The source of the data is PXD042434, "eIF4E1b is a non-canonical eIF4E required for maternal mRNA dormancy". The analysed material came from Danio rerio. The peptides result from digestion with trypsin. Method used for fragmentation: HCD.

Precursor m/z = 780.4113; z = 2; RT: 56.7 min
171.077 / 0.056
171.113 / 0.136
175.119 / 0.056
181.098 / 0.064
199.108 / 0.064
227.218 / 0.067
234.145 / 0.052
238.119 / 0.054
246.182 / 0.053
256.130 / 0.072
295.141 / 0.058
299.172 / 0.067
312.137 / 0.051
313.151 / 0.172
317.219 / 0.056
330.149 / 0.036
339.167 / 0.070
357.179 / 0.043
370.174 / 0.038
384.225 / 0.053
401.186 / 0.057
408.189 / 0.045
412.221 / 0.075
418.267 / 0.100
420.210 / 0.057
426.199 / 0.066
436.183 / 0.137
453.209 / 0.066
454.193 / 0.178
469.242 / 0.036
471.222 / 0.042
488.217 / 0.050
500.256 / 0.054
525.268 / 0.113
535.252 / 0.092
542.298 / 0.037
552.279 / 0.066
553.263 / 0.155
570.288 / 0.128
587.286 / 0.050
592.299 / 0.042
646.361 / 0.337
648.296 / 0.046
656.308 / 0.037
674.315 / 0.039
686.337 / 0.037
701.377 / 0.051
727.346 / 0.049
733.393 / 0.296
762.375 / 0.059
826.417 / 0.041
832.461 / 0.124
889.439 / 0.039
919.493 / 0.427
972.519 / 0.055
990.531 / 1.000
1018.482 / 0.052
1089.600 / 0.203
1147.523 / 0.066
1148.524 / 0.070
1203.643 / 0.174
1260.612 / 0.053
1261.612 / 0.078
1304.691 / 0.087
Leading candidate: TGPTNVASVSPMTAVK
Probability correct: 99%
Molecular formula: C66H114N18O23S
Calculated mass: 1558.8025 Da
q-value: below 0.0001
From protein: Dynein light intermediate chain (dync1li2, F1RB89)
Location: 393-408
Protein's organism: Danio rerio
Peak assignments: 990.531 y10 | 919.493 y9 | 646.361 y6 | 733.393 y7 | 1089.600 y11 | 454.193 b5-NH3 | 1203.643 y12 | 313.151 PTN internal | 553.263 b6-NH3 | 171.113 VA internal | 570.288 b6 | 832.461 y8 | 418.267 y4 | 1304.691 y13 | 412.221 PTNV internal | 256.130 b3 | 339.167 b4-H2O | 552.279 b6-H2O | 453.209 b5-H2O | 199.108 PT internal | 181.098 PT-H2O internal | 295.141 PTN-H2O internal | 401.186 PMTA internal | 317.219 y3 | 972.519 y10-H2O | 238.119 b3-H2O | 500.256 PMTAV internal | 246.182 y2 | 701.377 y14(2+) | 312.137 PMT-H2O internal | 357.179 b4 | 471.222 b5 | 370.174 GPTN internal | 542.298 a6 | 330.149 PMT internal